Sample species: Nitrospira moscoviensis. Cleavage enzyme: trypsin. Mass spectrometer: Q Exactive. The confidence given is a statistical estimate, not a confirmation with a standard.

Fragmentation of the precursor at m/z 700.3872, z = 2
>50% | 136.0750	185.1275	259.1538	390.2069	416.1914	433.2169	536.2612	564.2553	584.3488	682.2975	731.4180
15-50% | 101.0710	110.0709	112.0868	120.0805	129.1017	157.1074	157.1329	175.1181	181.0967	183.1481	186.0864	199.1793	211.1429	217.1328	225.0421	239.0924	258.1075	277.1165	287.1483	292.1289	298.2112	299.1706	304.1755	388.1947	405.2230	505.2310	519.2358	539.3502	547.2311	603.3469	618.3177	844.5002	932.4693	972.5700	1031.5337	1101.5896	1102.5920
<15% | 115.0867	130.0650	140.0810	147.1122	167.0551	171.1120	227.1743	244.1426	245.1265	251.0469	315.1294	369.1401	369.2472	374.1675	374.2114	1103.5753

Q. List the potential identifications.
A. LGQEQLFPLAGAR (confidence 0.99)

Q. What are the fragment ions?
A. 101.0710: imm. Q; 112.0868: imm. R-NH3; 120.0805: imm. F; 157.1074: y1-H2O; 171.1120: b2; 175.1181: y1; 299.1706: b3; 374.2114: y4; 584.3488: y6; 731.4180: y7; 844.5002: y8; 972.5700: y9; 1101.5896: y10; 1102.5920: y10 13C

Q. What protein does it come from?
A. GspL cytoplasmic actin-ATPase-like domain-containing protein (NITMOv2_3363, A0A0K2GFL8), residues 125 to 137.

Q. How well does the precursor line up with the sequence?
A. Referenced to the computed m/z of 700.3883, the error is -1.5 ppm.

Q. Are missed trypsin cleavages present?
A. No missed sites.